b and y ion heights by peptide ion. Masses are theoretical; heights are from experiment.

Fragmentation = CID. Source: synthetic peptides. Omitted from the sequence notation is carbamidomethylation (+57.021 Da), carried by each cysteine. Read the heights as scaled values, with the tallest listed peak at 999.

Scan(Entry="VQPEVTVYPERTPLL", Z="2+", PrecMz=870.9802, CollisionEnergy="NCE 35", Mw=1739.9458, masses=np.array([757.417, 988.546, 825.483, 1513.826, 753.414, 916.477, 1188.662, 805.433, 1399.722, 1087.615, 748.891, 654.346, 553.298, 1287.731, 342.239, 1298.674, 599.388, 443.286, 821.446, 454.230, 1142.573, 728.430, 700.364, 1416.773, 1496.774, 644.369, 1013.530, 544.311, 325.187, 413.245, 649.841, 245.186, 1609.858]), heights=np.array([999, 415, 338, 134, 122, 116, 114, 57, 56, 53, 50, 27, 25, 24, 22, 20, 19, 12, 11, 9, 7, 7, 6, 4, 3, 3, 2, 2, 1, 1, 1, 1, 1]), ann=["y13++", "y8", "y7", "y13", "b7", "b8", "y10", "b14++", "b12", "y9", "b13++", "b6", "b5", "y11", "y3", "b11", "y5", "y4", "y14++", "b4", "b10", "y6", "b12++", "y12", "b13", "y11++", "b9", "y9++", "b3", "y7++", "b11++", "y2", "b14"])

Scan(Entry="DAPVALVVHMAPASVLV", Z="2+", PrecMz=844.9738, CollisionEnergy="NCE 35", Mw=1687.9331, masses=np.array([1104.587, 786.434, 585.361, 636.842, 729.892, 1272.677, 680.358, 1359.709, 1458.777, 512.286, 567.314, 601.324, 765.451, 1033.550, 666.382, 924.497, 552.797, 656.398, 417.271, 1023.566, 902.509, 330.239, 751.942, 1122.634, 1201.640, 284.124, 383.193, 454.230, 1235.718, 488.308, 618.363, 703.415, 1306.755, 517.279, 1405.824, 1573.913]), heights=np.array([999, 576, 511, 99, 89, 75, 55, 49, 40, 39, 30, 27, 26, 23, 22, 21, 20, 19, 14, 14, 13, 13, 11, 9, 8, 6, 5, 5, 4, 3, 3, 3, 2, 2, 1, 1]), ann=["b11", "b16++", "y6", "b13++", "b15++", "b13", "b14++", "b14", "b15", "y10++", "b6", "b12++", "b8", "b10", "b7", "y9", "b11++", "y7", "y4", "y10", "b9", "y3", "y15++", "y11", "b12", "b3", "b4", "b5", "y12", "y5", "y12++", "y14++", "y13", "b10++", "y14", "y16"])

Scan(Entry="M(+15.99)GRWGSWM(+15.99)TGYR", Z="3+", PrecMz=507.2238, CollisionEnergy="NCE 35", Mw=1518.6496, masses=np.array([458.703, 496.251, 643.287, 439.192, 487.213, 395.204, 686.814, 691.298, 346.153, 563.234, 415.187, 322.147, 580.253, 361.165, 916.398, 604.266, 877.377, 338.182, 175.119, 591.745, 673.276, 658.304, 547.245, 829.366, 274.126, 181.086, 512.710, 302.637, 1024.413, 205.064, 198.106, 973.420]), heights=np.array([999, 874, 450, 440, 283, 226, 199, 194, 165, 160, 149, 123, 118, 99, 96, 87, 81, 78, 75, 71, 64, 57, 43, 35, 32, 28, 21, 17, 15, 7, 5, 5]), ann=["y7++", "y4", "y5", "b7++", "y8++", "y3", "y11++", "b6", "b6++", "b9++", "y6++", "y5++", "y9++", "b3", "y7", "b5", "b7", "y2", "y1", "b10++", "b11++", "y10++", "b4", "y6", "b4++", "b3++", "b8++", "b5++", "b8", "b2", "y3++", "y8"])

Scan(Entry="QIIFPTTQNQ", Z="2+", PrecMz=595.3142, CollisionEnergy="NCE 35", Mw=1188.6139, masses=np.array([688.326, 502.302, 835.394, 355.234, 929.509, 801.451, 389.178, 490.226, 261.119, 700.403, 1043.552, 242.150, 948.479, 1061.563, 599.355]), heights=np.array([999, 729, 321, 215, 194, 137, 118, 117, 99, 97, 87, 58, 17, 4, 3]), ann=["y6", "b4", "y7", "b3", "b8", "b7", "y3", "y4", "y2", "b6", "b9", "b2", "y8", "y9", "b5"])

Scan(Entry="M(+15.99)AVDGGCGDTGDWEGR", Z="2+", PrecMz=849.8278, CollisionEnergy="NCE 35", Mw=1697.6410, masses=np.array([1381.507, 1266.480, 820.358, 1152.393, 1152.438, 992.407, 547.218, 547.262, 719.311, 740.792, 318.148, 1209.459, 879.297, 433.175, 1467.515, 361.183, 935.385, 1480.576, 662.289, 980.345, 691.257, 1338.473, 707.249, 764.270, 633.744, 776.310, 1524.537, 490.197, 1037.366, 576.722, 605.233, 1551.613, 468.196, 496.707]), heights=np.array([999, 684, 554, 551, 551, 542, 465, 465, 348, 334, 263, 260, 209, 184, 179, 159, 151, 151, 134, 90, 88, 88, 85, 65, 51, 46, 43, 29, 28, 14, 12, 12, 3, 2]), ann=["y13", "y12", "y7", "b12", "y10", "y9", "b6", "y4", "y6", "y14++", "b3", "y11", "b9", "b4", "b14", "y3", "y8", "y14", "y5", "b10", "y13++", "b13", "b7", "b8", "y12++", "y15++", "b15", "b5", "b11", "y10++", "y11++", "y15", "y8++", "y9++"])

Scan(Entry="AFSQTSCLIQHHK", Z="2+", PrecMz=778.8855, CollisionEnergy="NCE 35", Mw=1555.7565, masses=np.array([743.367, 662.373, 705.833, 1022.520, 421.231, 1123.568, 284.172, 935.488, 562.287, 622.283, 1410.658, 434.203, 549.289, 1136.541, 895.398, 1273.599, 1338.658, 626.317, 388.232, 535.251, 1251.626, 1008.482, 782.314, 637.303]), heights=np.array([999, 470, 449, 440, 336, 298, 271, 256, 251, 236, 192, 190, 182, 174, 135, 120, 119, 91, 84, 79, 76, 62, 59, 36]), ann=["y12++", "y5", "b12++", "y8", "y3", "y9", "y2", "y7", "y9++", "b6", "b12", "b4", "y4", "b10", "b8", "b11", "y11", "y10++", "y6++", "b5", "y10", "b9", "b7", "b11++"])

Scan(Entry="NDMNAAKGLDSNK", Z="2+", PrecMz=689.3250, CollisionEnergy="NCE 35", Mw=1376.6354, masses=np.array([574.790, 633.320, 1030.462, 348.188, 832.452, 1017.532, 903.489, 761.415, 463.215, 546.198, 632.304, 361.118, 915.435, 617.235, 509.270, 576.299, 1231.537, 230.077, 475.161, 1148.573, 802.351, 616.272, 458.221, 1117.494, 745.330, 452.248, 261.156, 317.164, 559.251, 401.679, 1263.600, 381.211, 373.169]), heights=np.array([999, 558, 443, 279, 256, 244, 230, 221, 132, 126, 115, 109, 103, 93, 65, 63, 58, 55, 51, 48, 45, 36, 30, 30, 30, 25, 24, 15, 4, 3, 2, 2, 2]), ann=["y11++", "y6", "b10", "y3", "y8", "y10", "y9", "y7", "y4", "b5", "y12++", "b3", "b9", "b6", "y10++", "y5", "b12", "b2", "b4", "y11", "b8", "b12++", "b9++", "b11", "b7", "y9++", "y2", "y6++", "b11++", "b8++", "y12", "y7++", "b7++"])

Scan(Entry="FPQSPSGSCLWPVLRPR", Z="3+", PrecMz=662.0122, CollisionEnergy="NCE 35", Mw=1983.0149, masses=np.array([762.909, 806.425, 870.454, 644.304, 369.243, 460.219, 714.382, 737.478, 670.866, 640.425, 373.187, 918.981, 245.128, 518.824, 462.282, 1061.472, 541.357, 948.388, 788.357, 923.557, 856.932, 905.459, 272.172, 428.273, 557.272, 1247.551, 1036.641, 701.325, 271.182, 320.716, 1196.672]), heights=np.array([999, 882, 679, 180, 93, 92, 89, 70, 46, 46, 40, 38, 37, 33, 28, 28, 25, 16, 13, 12, 12, 11, 11, 11, 8, 7, 6, 6, 4, 2, 1]), ann=["y13++", "y14++", "y15++", "b6", "y6++", "b4", "y12++", "y6", "y11++", "y5", "b3", "y16++", "b2", "y8++", "y7++", "b10", "y4", "b9", "b8", "y7", "b15++", "b16++", "y2", "y3", "b5", "b11", "y8", "b7", "y4++", "y5++", "y9"])

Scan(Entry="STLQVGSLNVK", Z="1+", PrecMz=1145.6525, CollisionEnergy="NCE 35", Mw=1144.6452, masses=np.array([617.362, 999.547, 716.430, 957.573, 900.479, 560.340, 473.308, 844.489, 786.436, 360.224, 673.352, 529.298, 586.320, 430.230, 1058.620]), heights=np.array([999, 983, 758, 364, 303, 274, 249, 233, 206, 129, 106, 101, 70, 69, 52]), ann=["y6", "b10", "y7", "y9", "b9", "y5", "y4", "y8", "b8", "y3", "b7", "b5", "b6", "b4", "y10"])

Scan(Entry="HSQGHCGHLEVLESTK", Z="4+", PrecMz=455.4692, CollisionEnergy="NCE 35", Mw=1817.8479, masses=np.array([572.241, 676.388, 621.775, 414.853, 577.319, 636.816, 464.235, 335.193, 678.317, 338.816, 805.430, 507.720, 301.121, 742.839, 274.122, 470.566, 495.561, 410.178, 764.289, 547.237, 289.163, 733.856, 354.138, 147.113, 558.255, 403.219, 489.573, 528.290, 532.260, 707.268, 225.098, 524.572, 353.157, 705.346, 786.355, 459.761, 248.160, 918.514, 371.536, 451.178, 183.084, 352.529, 232.621, 177.082, 168.100, 901.348, 255.435, 236.427, 1143.475, 836.878]), heights=np.array([999, 973, 867, 819, 772, 649, 398, 341, 339, 324, 306, 261, 188, 178, 176, 167, 166, 166, 137, 129, 119, 112, 103, 95, 91, 91, 72, 70, 67, 67, 62, 57, 56, 50, 47, 40, 34, 33, 28, 24, 21, 20, 11, 11, 9, 7, 6, 4, 2, 2]), ann=["b10++", "y6", "b11++", "b11+++", "y5", "y11++", "y4", "y3", "b12++", "b9+++", "y7", "b9++", "b8+++", "b13++", "b5++", "y12+++", "b13+++", "b4", "b7", "b5", "y5++", "y13++", "b6++", "y1", "b15+++", "y7++", "y13+++", "y9++", "y14+++", "b6", "b2", "b14+++", "b3", "y12++", "b14++", "y8++", "y2", "y8", "y10+++", "b8++", "b5+++", "y9+++", "y4++", "b3++", "y3++", "b8", "b7+++", "b6+++", "b10", "b15++"])

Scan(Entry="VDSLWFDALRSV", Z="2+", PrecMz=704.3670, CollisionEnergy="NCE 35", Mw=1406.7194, masses=np.array([807.436, 993.515, 602.311, 645.828, 660.367, 1203.616, 361.219, 601.298, 1047.515, 545.341, 474.303, 748.366, 863.393, 934.430, 1193.631, 302.135, 415.219, 1106.599, 597.319, 205.118, 497.261, 215.103, 1290.648, 1308.658, 654.833, 404.222]), heights=np.array([999, 669, 616, 496, 452, 406, 352, 284, 250, 235, 196, 147, 106, 96, 86, 78, 74, 58, 47, 40, 34, 29, 19, 15, 14, 1]), ann=["y7", "y8", "b10++", "b11++", "y6", "b10", "y3", "b5", "b9", "y5", "y4", "b6", "b7", "b8", "y10", "b3", "b4", "y9", "y10++", "y2", "y8++", "b2", "b11", "y11", "y11++", "y7++"])